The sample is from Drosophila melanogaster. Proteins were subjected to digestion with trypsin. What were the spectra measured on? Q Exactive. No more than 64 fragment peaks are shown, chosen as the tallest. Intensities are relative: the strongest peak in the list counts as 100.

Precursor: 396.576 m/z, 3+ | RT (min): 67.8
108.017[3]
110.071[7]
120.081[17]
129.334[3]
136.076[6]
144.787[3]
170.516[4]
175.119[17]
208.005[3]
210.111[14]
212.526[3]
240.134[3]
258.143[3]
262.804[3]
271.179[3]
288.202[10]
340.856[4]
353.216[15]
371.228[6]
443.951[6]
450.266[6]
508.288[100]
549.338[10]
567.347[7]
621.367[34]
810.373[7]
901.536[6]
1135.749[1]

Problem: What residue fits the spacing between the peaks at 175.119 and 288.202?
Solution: The interval measures 113.083 and matches leucine or isoleucine (L/I), residue mass 113.084.

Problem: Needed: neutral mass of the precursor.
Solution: The calculation (m/z − 1.00728) × 3 returns 1186.706 Da.

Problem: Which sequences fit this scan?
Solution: EKLPVIGYLR, secure

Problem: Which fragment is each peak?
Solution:
175.119 → y1
288.202 → y2
508.288 → y4
621.367 → y5
258.143 → b2
371.228 → b3
567.347 → b5
271.179 → y2-17
240.134 → b2-18
353.216 → b3-18
450.266 → b4-18
549.338 → b5-18
136.076 → immonium Y

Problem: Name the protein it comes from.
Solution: Dynein heavy chain at 16F (Dhc16F, Q9VWZ3), residues 899 to 908.

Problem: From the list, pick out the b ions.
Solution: b2, b3 and b5.

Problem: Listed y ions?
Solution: y1, y2, y4 and y5.

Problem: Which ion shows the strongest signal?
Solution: Ion: y4. m/z: 508.288. Corresponds to the last 4 residues (GYLR), charge 1+.